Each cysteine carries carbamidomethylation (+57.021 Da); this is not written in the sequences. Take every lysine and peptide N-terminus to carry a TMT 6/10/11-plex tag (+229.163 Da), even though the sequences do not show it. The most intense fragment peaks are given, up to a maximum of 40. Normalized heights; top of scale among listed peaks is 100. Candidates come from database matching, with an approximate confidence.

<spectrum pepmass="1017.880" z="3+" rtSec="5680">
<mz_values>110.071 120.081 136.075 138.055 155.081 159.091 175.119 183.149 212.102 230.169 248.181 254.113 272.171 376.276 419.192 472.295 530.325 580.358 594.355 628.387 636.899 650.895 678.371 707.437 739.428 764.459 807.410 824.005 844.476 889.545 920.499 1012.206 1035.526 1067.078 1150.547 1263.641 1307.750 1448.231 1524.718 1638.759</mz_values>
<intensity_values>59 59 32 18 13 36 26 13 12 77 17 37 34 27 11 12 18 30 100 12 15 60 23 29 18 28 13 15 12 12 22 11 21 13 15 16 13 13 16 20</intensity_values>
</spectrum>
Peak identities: 175.119 y1; 678.371 y5; 807.410 y6; 920.499 y7; 1035.526 y8; 1150.547 y9; 1263.641 y10; 1524.718 y12; 1638.759 y13; 472.295 b2; 530.325 b5^2+; 594.355 b6^2+; 650.895 b7^2+; 707.437 b8^2+; 764.459 b9^2+; 844.476 b10^2+; 1012.206 prec-17^3+; 120.081 immonium F; 159.091 immonium W; 230.169 tag ion
Potential peptides:
  IEKETQILNCTLDDIEWFVAR (prob. 0.99)
Modified residues: only the fixed ones
Theoretical neutral mass: 3050.6153 Da
Share of listed intensity explained: 60%
Cleavages seen: 14 of 20
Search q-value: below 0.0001
Observed mass: 3050.618 Da
Stretches of unproven order: I1-E2, K3-T5, W17-A20

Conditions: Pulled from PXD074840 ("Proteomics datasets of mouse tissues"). Origin (species): Mus musculus. Tissue-resolved proteome and N-glycoproteome atlas of adult male and female C57BL/6N mice across many tissues. Each tissue was analysed as a TMT 11-plex set of five males and five females plus a pooled reference. Conditions of this sample: strain: C57BL/6N; sex: male and female mixed in TMT set. For digestion, trypsin was used. Acquired on Orbitrap Exploris 240 with HCD.